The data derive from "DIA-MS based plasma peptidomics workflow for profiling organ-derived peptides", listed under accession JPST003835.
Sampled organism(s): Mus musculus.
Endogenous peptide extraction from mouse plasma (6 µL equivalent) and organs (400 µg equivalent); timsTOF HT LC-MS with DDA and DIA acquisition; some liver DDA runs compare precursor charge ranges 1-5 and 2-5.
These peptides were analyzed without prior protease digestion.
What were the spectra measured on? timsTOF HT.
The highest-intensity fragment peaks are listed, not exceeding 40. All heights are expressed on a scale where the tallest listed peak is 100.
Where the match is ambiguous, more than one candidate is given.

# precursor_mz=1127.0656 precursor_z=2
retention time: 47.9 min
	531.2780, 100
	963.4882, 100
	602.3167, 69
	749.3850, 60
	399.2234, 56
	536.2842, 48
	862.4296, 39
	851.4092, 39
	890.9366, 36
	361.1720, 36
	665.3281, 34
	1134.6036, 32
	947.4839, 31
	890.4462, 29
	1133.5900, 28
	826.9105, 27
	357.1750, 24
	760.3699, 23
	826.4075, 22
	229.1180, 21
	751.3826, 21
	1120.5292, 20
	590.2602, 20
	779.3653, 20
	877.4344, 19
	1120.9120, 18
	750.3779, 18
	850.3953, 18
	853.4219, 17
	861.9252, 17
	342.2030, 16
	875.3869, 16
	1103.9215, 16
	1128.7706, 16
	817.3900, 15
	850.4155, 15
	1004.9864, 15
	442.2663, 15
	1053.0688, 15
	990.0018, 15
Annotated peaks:
* 229.12 = y2-NH3
* 342.20 = int LDL
* 357.18 = int LDQ
* 361.17 = y3
* 399.22 = int VAVE
* 531.28 = y5
* 536.28 = b5
* 602.32 = y6
* 665.33 = b6
* 749.39 = y7
* 779.37 = b7
* 826.41 = b15++
* 826.91 = b15++ isotope
* 850.40 = b8
* 853.42 = b16-NH3++
* 861.93 = b16++
* 877.43 = y8
* 890.45 = b17++
* 963.49 = b9
* 1120.53 = y10
* 1133.59 = b11
Call: [Acetyl]-SHVAVENALGLDQQFAGLDLN (firm)
Formula: C98H153N27O34
Monoisotopic mass: 2252.1073 Da
Precursor error: +4.1 ppm
Bonds covered: 12 of 20
Protein: ATP-dependent RNA helicase DDX3X (Ddx3x, Q62167)
Protein positions: 2-22
Neutral mass: 2252.117 Da